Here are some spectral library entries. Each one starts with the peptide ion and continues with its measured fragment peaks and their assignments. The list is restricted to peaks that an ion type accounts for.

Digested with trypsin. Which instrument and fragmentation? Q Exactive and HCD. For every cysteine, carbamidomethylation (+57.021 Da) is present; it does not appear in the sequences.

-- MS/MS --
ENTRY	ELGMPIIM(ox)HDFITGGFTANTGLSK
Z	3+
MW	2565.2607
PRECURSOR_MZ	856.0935
- 183.149(16) PI-CO internal
- 211.144(9) PI internal
- 215.139(53) a2
- 216.098(7) NT internal
- 225.123(41) b2-H2O
- 234.144(11) y2
- 243.133(15) b2
- 282.144(17) b3-H2O
- 300.155(85) b3
- 324.228(5) PII internal
- 403.200(9) a4
- 404.250(13) y4
- 413.184(11) b4-H2O
- 431.195(9) b4
- 471.265(6) PIIM(ox) internal
- 505.298(15) y5
- 608.325(5) PIIM(ox)H internal
- 619.341(20) y6
- 690.378(27) y7
- 723.350(13) PIIM(ox)HD internal
- 791.425(41) y8
- 833.410(6) y16++
- 906.934(7) y17++
- 938.492(15) y9
- 963.476(11) y18++
- 995.514(26) y10
- 1036.543(32) y20-CH4SO++
- 1052.535(53) y11
- 1059.539(9) y20-H2O++
- 1068.543(100) y20++
- 1130.574(8) y22-CH4SO++
- 1135.565(8) y12-H2O
- 1153.582(66) y12
- 1162.576(19) y22++
- 1266.669(11) y13
- 1282.599(11) b11-H2O
- 1300.607(6) b11
- 1528.758(9) y15
- 1665.830(8) y16
Reliability: 99%

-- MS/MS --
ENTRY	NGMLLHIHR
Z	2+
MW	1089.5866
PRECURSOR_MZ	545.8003
- 86.097(100) imm. L/I
- 87.056(7) a1
- 104.053(20) imm. M
- 110.072(7) imm. H
- 144.077(5) a2
- 172.071(23) b2
- 175.119(41) y1
- 281.663(7) y4++
- 303.111(39) b3
- 312.177(22) y2
- 338.207(6) y5++
- 394.748(8) y6++
- 416.195(9) b4
- 425.262(15) y3
- 460.268(8) y7++
- 488.781(10) y8++
- 537.290(17) precursor-NH3++
- 562.320(38) y4
- 666.338(6) b6
- 675.405(33) y5
- 788.488(24) y6
Reliability: 99%

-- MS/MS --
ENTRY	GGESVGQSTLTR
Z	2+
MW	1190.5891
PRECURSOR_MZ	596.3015
- 84.045(1) imm. E-H2O
- 87.056(3) a2
- 102.055(11) imm. E
- 115.050(9) b2
- 159.113(7) SV-CO internal
- 175.119(5) y1
- 187.071(3) GE internal
- 187.107(3) SV internal
- 199.071(4) ES-H2O internal
- 216.097(2) a3
- 217.082(5) ES internal
- 244.093(11) b3
- 276.166(4) y2
- 313.114(13) b4-H2O
- 331.124(11) b4
- 389.250(3) y3
- 402.198(6) a5
- 412.183(9) b5-H2O
- 430.191(3) b5
- 490.294(4) y4
- 577.329(19) y5
- 587.295(3) precursor-H2O++
- 705.389(11) y6
- 745.383(6) y7-NH3
- 762.409(100) y7
- 861.476(17) y8
- 948.505(14) y9
Reliability: 99%

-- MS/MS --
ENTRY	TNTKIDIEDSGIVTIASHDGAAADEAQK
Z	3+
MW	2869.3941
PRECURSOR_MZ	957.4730
- 216.097(39) b2
- 317.145(24) b3
- 475.251(29) y4
- 558.326(53) b5
- 673.339(31) b6
- 860.416(34) y9
- 939.476(42) b18-H2O++
- 951.476(58) precursor-H2O+++
- 951.798(70) precursor-NH3+++
- 975.441(26) y10
- 978.475(23) y20++
- 1005.997(23) b19++
- 1042.995(37) y21++
- 1099.550(28) y22++
- 1112.490(33) y11
- 1157.045(61) y23++
- 1157.537(100) b11-NH3
- 1174.561(30) b11
- 1199.543(47) y12
- 1213.593(68) y24++
- 1270.563(55) y13
- 1484.695(25) y15
Reliability: 99%

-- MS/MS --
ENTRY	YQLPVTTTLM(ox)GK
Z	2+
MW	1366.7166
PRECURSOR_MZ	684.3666
- 101.071(12) imm. Q
- 129.102(10) y1-H2O
- 136.076(42) imm. Y
- 147.113(7) y1
- 169.133(4) PV-CO internal
- 197.128(5) PV internal
- 201.123(5) VT internal
- 215.139(4) TL internal
- 275.102(14) b2-NH3
- 292.129(100) b2
- 351.168(4) y3
- 405.213(16) b3
- 482.260(11) y9++
- 538.804(8) y10++
- 767.393(11) y7
- 899.521(20) y9-CH4SO
- 963.516(52) y9
- 1076.602(15) y10
Reliability: 99%